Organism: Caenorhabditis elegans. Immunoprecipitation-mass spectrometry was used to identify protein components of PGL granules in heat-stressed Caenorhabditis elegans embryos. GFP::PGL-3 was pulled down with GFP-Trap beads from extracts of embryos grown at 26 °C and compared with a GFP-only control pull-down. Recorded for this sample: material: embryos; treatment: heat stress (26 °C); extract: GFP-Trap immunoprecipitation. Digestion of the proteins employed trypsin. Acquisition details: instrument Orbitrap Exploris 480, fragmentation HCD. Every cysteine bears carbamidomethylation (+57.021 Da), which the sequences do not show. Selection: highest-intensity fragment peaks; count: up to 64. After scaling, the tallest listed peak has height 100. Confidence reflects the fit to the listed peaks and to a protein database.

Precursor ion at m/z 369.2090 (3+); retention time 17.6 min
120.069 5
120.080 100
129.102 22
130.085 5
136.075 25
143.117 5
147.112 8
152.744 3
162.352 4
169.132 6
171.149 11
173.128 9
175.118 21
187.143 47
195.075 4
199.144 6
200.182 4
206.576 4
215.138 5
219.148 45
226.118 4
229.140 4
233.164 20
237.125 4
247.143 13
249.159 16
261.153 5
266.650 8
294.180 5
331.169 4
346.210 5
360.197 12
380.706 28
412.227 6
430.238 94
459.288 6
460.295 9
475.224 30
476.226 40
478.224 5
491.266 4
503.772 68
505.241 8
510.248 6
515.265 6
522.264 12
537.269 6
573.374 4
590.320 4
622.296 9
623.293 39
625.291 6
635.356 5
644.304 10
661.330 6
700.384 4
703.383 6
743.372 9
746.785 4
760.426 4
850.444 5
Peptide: VFVVESNRR
Probability: 99%
PTMs: none
Monoisotopic mass: 1104.6040 Da
Bonds covered: 6 of 8
Species: Caenorhabditis elegans
Residues whose order the peaks leave open: S6-R8
Identified fragments:
* 175.12 = y(1)
* 266.65 = y(4)++
* 661.33 = y(5)
* 331.17 = y(5)++
* 380.71 = y(6)++
* 430.24 = y(7)++
* 503.77 = y(8)++
* 247.14 = b(2)
* 346.21 = b(3)
* 515.27 = y(4)-NH3
* 644.30 = y(5)-NH3
* 743.37 = y(6)-NH3
* 219.15 = a(2)
* 171.15 = int VV-CO
* 199.14 = int VV
* 120.08 = imm(F)